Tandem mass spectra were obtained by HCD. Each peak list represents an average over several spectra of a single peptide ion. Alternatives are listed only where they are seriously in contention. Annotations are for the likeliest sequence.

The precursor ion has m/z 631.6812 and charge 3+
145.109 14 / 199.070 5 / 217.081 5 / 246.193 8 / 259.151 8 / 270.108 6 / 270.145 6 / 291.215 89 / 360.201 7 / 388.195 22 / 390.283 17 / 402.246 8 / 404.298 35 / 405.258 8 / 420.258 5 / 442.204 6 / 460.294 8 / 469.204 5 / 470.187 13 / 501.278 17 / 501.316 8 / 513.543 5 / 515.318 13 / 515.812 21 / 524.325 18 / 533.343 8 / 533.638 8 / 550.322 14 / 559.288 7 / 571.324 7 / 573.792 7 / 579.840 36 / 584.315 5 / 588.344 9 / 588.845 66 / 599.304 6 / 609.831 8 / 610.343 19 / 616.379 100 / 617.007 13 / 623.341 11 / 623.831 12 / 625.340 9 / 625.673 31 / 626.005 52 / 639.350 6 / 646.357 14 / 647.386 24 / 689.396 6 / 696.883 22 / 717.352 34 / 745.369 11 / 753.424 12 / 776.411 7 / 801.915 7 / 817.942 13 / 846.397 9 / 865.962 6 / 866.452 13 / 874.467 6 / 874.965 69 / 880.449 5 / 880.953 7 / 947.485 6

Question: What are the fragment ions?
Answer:
291.215  y1 +K[iTRAQ4plex]
404.298  y2 +I
533.343  y3 +E
647.386  y4 +N
460.294  y5(2+) +K[iTRAQ4plex]
524.325  y6(2+) +Q
588.845  y7(2+) +E
646.357  y8(2+) +D
696.883  y9(2+) +T
753.424  y10(2+) +I
817.942  y11(2+) +E
259.151  b1 +[iTRAQ4plex]-N
388.195  b2 +E
501.278  b3 +I
717.352  b5 +TD
846.397  b6 +E
623.831  b8(2+) +QK[iTRAQ4plex]
745.369  b10(2+) +NE
801.915  b11(2+) +I
515.812  y6-NH3(2+)
579.840  y7-H2O(2+)
584.315  b4-H2O
360.201  a2
625.673  prec-H2O(3+)
626.005  prec-NH3(3+)
199.070  internal TD-H2O
217.081  internal TD
145.109  cleaved tag

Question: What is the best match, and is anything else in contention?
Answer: [iTRAQ4plex]-NEITDEQK[iTRAQ4plex]NEIK[iTRAQ4plex]
How sure: 0.99